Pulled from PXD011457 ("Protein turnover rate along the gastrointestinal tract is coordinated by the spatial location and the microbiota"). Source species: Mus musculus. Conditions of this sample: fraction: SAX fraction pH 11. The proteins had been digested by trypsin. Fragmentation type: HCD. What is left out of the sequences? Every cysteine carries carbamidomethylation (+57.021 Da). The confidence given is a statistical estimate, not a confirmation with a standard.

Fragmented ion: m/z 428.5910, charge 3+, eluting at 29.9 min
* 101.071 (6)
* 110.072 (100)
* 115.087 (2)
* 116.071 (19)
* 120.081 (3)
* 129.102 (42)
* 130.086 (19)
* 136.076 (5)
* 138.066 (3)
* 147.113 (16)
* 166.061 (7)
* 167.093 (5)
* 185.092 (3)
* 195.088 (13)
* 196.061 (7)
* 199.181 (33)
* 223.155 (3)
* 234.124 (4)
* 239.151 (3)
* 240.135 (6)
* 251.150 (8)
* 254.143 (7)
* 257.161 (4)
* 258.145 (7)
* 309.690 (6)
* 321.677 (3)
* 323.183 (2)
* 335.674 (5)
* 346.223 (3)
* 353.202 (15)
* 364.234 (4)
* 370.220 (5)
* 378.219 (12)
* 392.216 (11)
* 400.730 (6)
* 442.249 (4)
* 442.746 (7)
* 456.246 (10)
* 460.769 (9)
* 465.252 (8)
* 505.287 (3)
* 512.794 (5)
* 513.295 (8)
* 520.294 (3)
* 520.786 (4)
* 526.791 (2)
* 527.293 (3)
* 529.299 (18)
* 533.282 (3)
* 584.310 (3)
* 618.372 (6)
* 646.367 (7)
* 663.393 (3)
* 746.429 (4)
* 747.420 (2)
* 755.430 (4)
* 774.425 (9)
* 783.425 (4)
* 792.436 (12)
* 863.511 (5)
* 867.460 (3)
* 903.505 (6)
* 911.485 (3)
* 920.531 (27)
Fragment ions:
y1 +K 147.113
y7 863.511
y8 +G 920.531
y8^2 460.769
y9^2 +H 529.299
y9^3 353.202
b3 +LIH 364.234
y1-18 129.102
y1-17 130.086
y2-18 257.161
y2-17 258.145
y8-17 903.505
y9-17^2 520.786
b3-18 346.223
a2 199.181
internal HG-28 167.093
internal HG 195.088
internal IH-28 223.155
internal IH 251.150
internal GGVR 370.220
imm(Q) 101.071
imm(H) 110.072
imm(Y) 136.076
Putative peptide: LIHGGVRYLQK - good, 90%
Modified residues: none
Error: +0.1 ppm
Matched intensity: 61%
Cleavages seen: 4 of 10
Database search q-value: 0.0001